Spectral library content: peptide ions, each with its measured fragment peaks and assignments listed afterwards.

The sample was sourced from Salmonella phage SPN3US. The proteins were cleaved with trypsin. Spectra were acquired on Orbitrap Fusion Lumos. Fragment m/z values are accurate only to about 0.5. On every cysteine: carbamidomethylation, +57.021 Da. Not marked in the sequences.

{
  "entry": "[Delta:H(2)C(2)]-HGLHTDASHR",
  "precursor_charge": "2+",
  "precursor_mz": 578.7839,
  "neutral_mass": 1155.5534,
  "mz": [110.10,129.08,136.08,147.12,164.19,175.13,195.25,212.15,221.09,263.13,268.20,288.24,306.33,334.20,399.27,401.22,403.24,409.17,412.24,428.44,433.42,443.27,462.40,470.26,471.31,472.30,474.30,477.81,488.32,497.38,507.38,510.41,515.36,528.58,529.47,534.83,537.76,542.37,546.66,548.52,549.46,551.39,552.41,554.49,560.63,561.34,562.35,569.75,570.40,585.39,603.28,604.32,686.39,687.39,701.39,717.41,718.42,719.40,823.41,824.40,936.56,993.49,1019.47,1083.53],
  "intensity": [0.51,0.19,0.34,0.13,0.21,0.81,0.16,0.15,0.57,0.14,0.13,0.13,0.61,0.67,0.12,0.46,0.14,0.15,0.28,0.34,0.16,0.26,0.14,0.78,0.40,0.21,0.57,0.12,0.35,0.74,0.18,0.32,0.32,0.18,0.30,0.20,0.24,0.25,0.14,0.25,0.29,0.24,0.12,0.13,0.14,0.44,0.37,1.00,0.64,0.21,0.13,0.16,0.64,0.44,0.13,0.15,0.22,0.23,0.73,0.13,0.28,0.27,0.13,0.20],
  "annotation": ["Imm-H","","a(1)","","b(1)","y(1)","","","b(2)","","","","a(3)","b(3)","y(3)","","","","y(7)++","","","a(4)","","y(4)","","","","","","y(9)++","","","","","","","","","","","","","","","","","","precursor-H2O++","","y(5)","","","y(6)","","","","","","y(7)","y(7) 13C","y(8)","y(9)","",""]
}
Assignment confidence: 0.90

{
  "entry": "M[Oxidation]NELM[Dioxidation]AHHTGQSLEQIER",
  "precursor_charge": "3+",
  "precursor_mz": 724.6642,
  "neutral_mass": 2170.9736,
  "mz": [110.22,129.15,136.13,147.15,157.08,175.21,183.19,185.16,197.25,198.21,209.18,217.19,244.19,245.11,261.20,262.19,277.23,278.17,282.08,283.16,284.26,294.22,300.16,357.29,391.25,407.27,431.38,513.43,527.40,528.33,530.25,541.31,545.44,603.19,624.10,625.17,628.35,640.49,649.40,660.30,667.07,674.38,679.76,683.40,689.26,692.88,694.14,696.57,702.87,706.54,707.53,715.68,718.19,719.15,735.77,753.44,795.13,835.01,874.53,875.24,890.58,891.59,1059.56,1160.62],
  "intensity": [0.28,0.33,0.16,0.25,0.15,0.42,0.14,0.18,0.13,0.13,0.13,0.16,0.19,0.14,0.14,0.18,0.13,0.29,0.18,0.15,0.16,0.23,0.21,0.13,0.13,0.76,0.18,0.13,0.14,0.14,0.13,0.22,0.28,0.17,0.13,0.19,0.13,0.20,0.36,0.18,0.17,0.35,0.20,0.19,0.14,0.58,0.18,0.16,0.26,0.55,0.22,1.00,0.25,0.15,0.15,0.14,0.14,0.13,0.38,0.13,0.14,0.29,0.31,0.24],
  "annotation": ["Imm-H","","","","","y(1)","","","","","y(3)++","","","","","b(2)","","","","","","","","","b(3)","","","","","","y(9)++","","y(4)","","","","","","y(11)++","","","y(5)","","","","","","","","","","","y(12)++","","","y(13)++","","y(14)++","y(7)","b(7)","","y(15)++","y(9)","y(10)"]
}
Assignment confidence: 0.90

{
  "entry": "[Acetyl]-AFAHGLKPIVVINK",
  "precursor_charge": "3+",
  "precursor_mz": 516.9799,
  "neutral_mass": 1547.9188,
  "mz": [110.18,120.17,129.25,130.19,136.23,147.17,175.24,183.28,185.24,187.19,199.23,201.21,209.16,211.25,215.20,218.28,226.19,227.20,233.24,243.29,244.30,261.23,288.31,300.25,310.30,312.30,374.27,391.97,406.70,409.29,418.44,430.53,432.62,451.35,469.29,473.38,474.39,475.58,479.55,489.33,499.38,500.29,508.36,511.31,526.28,539.54,541.18,553.34,572.40,573.39,609.96,619.31,624.37,637.36,639.33,645.22,685.49,694.37,718.65,768.42,782.51,783.52,796.39,807.46],
  "intensity": [0.30,0.27,0.88,0.23,0.18,0.29,0.32,0.41,0.16,0.23,0.24,0.17,0.16,0.26,0.29,0.18,0.28,0.27,0.51,0.24,0.22,0.64,0.19,0.16,0.18,0.16,0.30,0.64,0.28,0.27,0.18,0.19,0.18,0.19,0.18,0.33,0.16,0.25,0.23,0.24,0.50,0.28,0.96,0.26,0.36,0.15,0.24,0.16,0.48,0.23,0.22,0.18,0.16,1.00,0.32,0.64,0.18,0.19,0.19,0.16,0.30,0.20,0.35,0.29],
  "annotation": ["Imm-H","Imm-F","","","","y(1)","","","","","","","","","","","","","a(2)","","","y(2)","","","","","y(3)","y(7)++","","","","","","","b(4)","y(4)","","","","b(9)++","","","","precursor-H2O+++","b(5)","","y(10)++","","y(5)","y(5) 13C","","","","","b(6)","y(12)++ or b(12)++","y(6)","","y(13)++","","y(7)","y(7) 13C","",""]
}
Assignment confidence: 0.85